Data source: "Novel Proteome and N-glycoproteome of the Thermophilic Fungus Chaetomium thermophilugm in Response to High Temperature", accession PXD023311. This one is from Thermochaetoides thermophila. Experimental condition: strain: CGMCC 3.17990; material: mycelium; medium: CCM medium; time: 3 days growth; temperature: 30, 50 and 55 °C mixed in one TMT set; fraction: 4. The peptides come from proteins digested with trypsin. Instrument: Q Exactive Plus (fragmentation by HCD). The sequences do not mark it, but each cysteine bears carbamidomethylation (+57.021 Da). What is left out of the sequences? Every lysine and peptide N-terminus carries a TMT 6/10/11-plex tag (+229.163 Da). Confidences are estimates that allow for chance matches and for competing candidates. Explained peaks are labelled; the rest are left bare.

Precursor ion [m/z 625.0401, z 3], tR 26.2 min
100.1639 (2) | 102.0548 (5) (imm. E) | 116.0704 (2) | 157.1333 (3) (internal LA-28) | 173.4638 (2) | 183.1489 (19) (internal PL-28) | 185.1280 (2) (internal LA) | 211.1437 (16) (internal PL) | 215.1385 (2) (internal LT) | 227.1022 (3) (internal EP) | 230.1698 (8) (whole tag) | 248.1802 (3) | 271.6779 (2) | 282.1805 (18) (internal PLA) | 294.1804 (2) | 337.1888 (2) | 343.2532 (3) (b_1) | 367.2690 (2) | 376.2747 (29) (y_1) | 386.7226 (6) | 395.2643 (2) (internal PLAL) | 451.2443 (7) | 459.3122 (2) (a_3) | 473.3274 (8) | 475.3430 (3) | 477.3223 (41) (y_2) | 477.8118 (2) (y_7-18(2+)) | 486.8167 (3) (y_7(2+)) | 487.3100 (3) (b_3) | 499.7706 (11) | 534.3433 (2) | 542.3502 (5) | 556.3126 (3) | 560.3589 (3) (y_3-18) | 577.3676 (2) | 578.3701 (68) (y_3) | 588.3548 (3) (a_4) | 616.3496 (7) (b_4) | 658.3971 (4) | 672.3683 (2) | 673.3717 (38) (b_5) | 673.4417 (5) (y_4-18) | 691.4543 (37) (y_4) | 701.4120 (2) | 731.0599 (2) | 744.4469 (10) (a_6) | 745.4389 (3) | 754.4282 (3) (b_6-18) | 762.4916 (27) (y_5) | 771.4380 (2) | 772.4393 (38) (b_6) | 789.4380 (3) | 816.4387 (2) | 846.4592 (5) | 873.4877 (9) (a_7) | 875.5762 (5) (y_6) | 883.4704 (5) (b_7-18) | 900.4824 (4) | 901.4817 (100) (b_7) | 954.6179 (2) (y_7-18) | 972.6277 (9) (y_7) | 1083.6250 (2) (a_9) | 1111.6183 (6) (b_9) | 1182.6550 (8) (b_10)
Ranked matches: {"IGSEGVEPLALTTK": 0.99}
PTMs: only the fixed ones
Elemental formula: C78[13C]8H147N17[15N]2O26
Precursor mass error: +0.6 ppm
Bond coverage: 12 of 13
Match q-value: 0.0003
Taxon: Chaetomium thermophilum
Neutral mass: 1872.098 Da
Stretches of unproven order: G2-S3